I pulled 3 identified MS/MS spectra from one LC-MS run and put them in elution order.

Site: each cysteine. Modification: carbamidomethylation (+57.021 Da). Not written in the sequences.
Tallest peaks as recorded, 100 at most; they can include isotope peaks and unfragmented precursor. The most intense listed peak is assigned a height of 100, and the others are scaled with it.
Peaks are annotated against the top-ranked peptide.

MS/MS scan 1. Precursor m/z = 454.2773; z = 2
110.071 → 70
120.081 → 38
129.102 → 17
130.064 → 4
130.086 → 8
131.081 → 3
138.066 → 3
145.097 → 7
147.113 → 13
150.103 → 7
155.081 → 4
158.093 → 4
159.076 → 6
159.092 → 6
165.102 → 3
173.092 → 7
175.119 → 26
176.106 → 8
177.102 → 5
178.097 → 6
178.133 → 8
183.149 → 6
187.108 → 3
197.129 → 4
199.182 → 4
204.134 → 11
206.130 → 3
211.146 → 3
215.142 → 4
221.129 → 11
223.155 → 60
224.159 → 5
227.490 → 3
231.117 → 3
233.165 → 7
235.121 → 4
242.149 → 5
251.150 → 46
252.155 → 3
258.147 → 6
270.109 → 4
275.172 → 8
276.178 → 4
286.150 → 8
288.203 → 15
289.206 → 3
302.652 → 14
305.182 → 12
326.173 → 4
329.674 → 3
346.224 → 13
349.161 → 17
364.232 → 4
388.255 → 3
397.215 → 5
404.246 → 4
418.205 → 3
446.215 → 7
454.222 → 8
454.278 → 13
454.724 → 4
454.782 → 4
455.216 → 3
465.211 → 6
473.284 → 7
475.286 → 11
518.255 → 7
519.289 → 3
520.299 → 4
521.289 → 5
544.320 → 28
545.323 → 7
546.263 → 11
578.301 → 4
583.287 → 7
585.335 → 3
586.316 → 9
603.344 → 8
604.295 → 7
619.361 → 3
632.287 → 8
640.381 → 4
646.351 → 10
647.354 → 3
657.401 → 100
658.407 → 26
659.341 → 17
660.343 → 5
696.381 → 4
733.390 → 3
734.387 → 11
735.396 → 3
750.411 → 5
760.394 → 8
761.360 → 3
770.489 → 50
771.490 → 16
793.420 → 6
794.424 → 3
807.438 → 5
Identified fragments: {"175.119": "y1 +R", "473.284": "y4 +GIQ", "544.320": "y5 +A", "657.401": "y6 +L", "770.489": "y7 +L", "251.150": "b2 +HL", "364.232": "b3 +L", "158.093": "y1-NH3", "286.150": "y2-NH3", "640.381": "y6-NH3", "346.224": "b3-H2O", "223.155": "a2", "454.278": "precursor(2+)", "242.149": "internal IQ", "110.071": "imm. H", "224.159": "a2 isotope", "252.155": "b2 isotope", "454.782": "precursor(2+) isotope", "545.323": "y5 isotope", "658.407": "y6 isotope", "771.490": "y7 isotope"}
Best candidate: HLLAGIQR
Confidence: 99%
Share of listed intensity explained: 49%; Source protein: Cysteine sulfinic acid decarboxylase (CSAD, A0AAA9T8U5)

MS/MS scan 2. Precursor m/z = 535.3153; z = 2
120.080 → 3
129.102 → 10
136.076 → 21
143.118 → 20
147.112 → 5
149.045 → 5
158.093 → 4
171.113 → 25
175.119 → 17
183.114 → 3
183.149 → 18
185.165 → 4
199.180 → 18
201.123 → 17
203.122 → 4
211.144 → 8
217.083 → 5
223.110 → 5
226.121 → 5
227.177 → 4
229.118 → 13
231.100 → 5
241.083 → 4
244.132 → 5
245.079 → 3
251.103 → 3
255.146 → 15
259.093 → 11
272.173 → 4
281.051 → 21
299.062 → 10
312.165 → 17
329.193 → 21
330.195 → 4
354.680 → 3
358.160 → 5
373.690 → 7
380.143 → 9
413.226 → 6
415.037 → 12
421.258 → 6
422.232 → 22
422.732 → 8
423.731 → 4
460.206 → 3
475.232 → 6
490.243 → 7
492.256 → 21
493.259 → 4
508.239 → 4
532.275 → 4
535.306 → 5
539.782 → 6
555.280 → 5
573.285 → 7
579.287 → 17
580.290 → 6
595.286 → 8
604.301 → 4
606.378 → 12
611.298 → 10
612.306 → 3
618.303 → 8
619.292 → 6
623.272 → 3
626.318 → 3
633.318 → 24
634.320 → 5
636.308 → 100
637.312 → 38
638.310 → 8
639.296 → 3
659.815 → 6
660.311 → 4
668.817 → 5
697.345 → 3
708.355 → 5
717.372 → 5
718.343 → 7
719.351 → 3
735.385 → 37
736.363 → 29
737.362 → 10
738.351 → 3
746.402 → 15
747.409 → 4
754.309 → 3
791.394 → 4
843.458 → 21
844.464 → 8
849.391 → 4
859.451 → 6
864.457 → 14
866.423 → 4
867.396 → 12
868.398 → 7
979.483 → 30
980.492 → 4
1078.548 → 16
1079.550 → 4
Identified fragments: {"147.112": "y1 +K", "532.275": "y5", "633.318": "y6 +T", "746.402": "y7 +L", "843.458": "y8 +P", "422.232": "y8(2+)", "227.177": "b2 +LL", "129.102": "y1-H2O", "201.123": "y2-NH3", "413.226": "y8-H2O(2+)", "199.180": "a2", "422.732": "y8(2+) isotope", "634.320": "y6 isotope", "747.409": "y7 isotope", "844.464": "y8 isotope"}
Best candidate: LLPLTDQAAK
Confidence: 90%
Share of listed intensity explained: 17%; Source protein: Plectin (PLEC, A0A3Q1MRS3)
Probably co-isolated: IDKTDYMVGSYGPR (3+, m/z 534.59): y1 175.119, b2 229.118, y2 272.173, y3 329.193, y4 492.256, b5 573.285, y5 579.287, y6 636.308, y8 866.423, b7 867.396

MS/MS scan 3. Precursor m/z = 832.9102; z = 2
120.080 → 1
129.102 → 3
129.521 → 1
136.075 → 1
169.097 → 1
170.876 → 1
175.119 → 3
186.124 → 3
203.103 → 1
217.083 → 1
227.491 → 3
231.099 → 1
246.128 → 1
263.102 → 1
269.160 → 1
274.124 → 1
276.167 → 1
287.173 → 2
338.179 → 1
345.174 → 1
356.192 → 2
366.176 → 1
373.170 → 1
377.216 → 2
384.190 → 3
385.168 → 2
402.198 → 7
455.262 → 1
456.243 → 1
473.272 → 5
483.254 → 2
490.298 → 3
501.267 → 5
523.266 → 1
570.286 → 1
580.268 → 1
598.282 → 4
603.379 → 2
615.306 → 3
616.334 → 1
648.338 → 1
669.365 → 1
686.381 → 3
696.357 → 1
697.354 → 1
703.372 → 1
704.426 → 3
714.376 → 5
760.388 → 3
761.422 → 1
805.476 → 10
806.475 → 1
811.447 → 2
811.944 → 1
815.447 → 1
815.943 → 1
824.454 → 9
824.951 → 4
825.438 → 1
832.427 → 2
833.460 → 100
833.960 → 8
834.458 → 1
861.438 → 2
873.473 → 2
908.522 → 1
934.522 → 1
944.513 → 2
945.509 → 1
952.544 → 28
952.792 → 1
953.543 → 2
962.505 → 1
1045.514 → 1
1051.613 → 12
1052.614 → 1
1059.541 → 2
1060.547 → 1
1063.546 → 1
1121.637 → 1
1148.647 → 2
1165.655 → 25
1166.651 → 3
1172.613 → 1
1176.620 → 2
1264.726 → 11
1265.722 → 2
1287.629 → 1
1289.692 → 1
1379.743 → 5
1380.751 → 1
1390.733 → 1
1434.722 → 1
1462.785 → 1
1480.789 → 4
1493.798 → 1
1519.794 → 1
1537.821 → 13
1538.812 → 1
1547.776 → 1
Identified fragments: {"175.119": "y1 +R", "616.334": "y6", "703.372": "y7 +S", "760.388": "y8 +G", "873.473": "y9 +L", "944.513": "y10 +A", "1059.541": "y11 +D", "1172.613": "y12 +L", "1287.629": "y13 +D", "1434.722": "y14 +F", "231.099": "b2 +TE", "203.103": "a2", "120.080": "imm. F", "945.509": "y10 isotope", "1060.547": "y11 isotope"}
Best candidate: TEFDLDALGSGGDVIR
Confidence: 90%
Share of listed intensity explained: 6%; Source protein: Collagen alpha-1(VII) chain (COL7A1, A0AAA9TK71)

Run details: Organism: Bos taurus. Sample conditions: strain: Holstein; material: rumen epithelium. Proteins were subjected to digestion with trypsin. Acquisition: HCD on Q Exactive HF.